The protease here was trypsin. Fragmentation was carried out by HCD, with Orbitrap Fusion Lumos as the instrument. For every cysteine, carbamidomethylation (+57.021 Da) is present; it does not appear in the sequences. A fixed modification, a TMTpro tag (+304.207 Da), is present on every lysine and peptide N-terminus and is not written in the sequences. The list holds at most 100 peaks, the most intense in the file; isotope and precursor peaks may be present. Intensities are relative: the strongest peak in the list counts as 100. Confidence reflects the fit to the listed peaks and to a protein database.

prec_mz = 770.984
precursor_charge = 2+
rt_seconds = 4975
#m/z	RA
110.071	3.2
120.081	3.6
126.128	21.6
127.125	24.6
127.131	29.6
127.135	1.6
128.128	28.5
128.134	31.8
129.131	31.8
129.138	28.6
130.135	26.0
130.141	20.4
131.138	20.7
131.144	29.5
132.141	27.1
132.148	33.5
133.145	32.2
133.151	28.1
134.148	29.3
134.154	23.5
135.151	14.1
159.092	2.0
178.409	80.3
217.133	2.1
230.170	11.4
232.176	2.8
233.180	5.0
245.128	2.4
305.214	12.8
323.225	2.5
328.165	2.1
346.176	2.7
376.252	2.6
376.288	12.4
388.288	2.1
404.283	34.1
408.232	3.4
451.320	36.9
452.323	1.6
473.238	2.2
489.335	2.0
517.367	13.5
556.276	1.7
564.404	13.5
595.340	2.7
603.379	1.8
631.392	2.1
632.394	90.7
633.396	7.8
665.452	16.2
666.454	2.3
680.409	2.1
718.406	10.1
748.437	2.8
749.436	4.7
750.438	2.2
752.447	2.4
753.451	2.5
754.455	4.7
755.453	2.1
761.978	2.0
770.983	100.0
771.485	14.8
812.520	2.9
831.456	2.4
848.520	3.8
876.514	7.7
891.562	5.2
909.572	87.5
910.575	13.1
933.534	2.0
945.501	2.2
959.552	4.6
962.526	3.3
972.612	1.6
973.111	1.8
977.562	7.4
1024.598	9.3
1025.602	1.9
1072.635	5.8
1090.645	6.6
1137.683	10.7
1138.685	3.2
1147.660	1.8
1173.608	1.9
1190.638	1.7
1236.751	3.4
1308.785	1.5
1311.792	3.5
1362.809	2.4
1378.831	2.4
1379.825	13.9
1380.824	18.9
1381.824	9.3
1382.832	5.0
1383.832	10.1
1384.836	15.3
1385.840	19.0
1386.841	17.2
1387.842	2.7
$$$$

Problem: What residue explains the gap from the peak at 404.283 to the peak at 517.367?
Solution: Here the gap is 113.084, a match for leucine or isoleucine (L/I) with its residue mass of 113.084.

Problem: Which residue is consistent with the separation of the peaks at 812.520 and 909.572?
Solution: The gap is 97.052, which matches proline (P), residue mass 97.053.

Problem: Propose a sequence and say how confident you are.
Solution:
1. VLDPFTIK, probability 0.90
2. VIDPFTIK, probability 0.05
The sequence fits with Ile and with Leu.

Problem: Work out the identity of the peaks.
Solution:
451.320 → y1+ +K
564.404 → y2+ +I
665.452 → y3+ +T
812.520 → y4+ +F
909.572 → y5+ +P
1024.598 → y6+ +D
1137.683 → y7+ +L
404.283 → b1+ +V
517.367 → b2+ +L
632.394 → b3+ +D
876.514 → b5+ +PF
977.562 → b6+ +T
1090.645 → b7+ +I
891.562 → y5-H2O+
959.552 → b6-H2O+
1072.635 → b7-H2O+
376.288 → a1+
848.520 → a5+
761.978 → p-H2O++
770.983 → p++
217.133 → int. PF-CO
245.128 → int. PF
328.165 → int. PFT-H2O
346.176 → int. PFT
473.238 → int. LDPF
120.081 → imm. F
305.214 → tag ion
126.128 → reporter
127.125 → reporter
127.131 → reporter
127.135 → reporter
128.128 → reporter
128.134 → reporter
129.131 → reporter
129.138 → reporter
130.135 → reporter
130.141 → reporter
131.138 → reporter
131.144 → reporter
132.141 → reporter
132.148 → reporter
133.145 → reporter
133.151 → reporter
134.148 → reporter
134.154 → reporter
135.151 → reporter
452.323 → y1+ isotope
633.396 → b3+ isotope
666.454 → y3+ isotope
771.485 → p++ isotope
910.575 → y5+ isotope
1025.602 → y6+ isotope
1138.685 → y7+ isotope

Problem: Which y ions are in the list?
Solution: y1, y2, y3, y4, y5, y6 and y7.

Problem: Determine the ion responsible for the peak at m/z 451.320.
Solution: That's y1+ at m/z 451.320, in other words the last residue (K), charge 1+.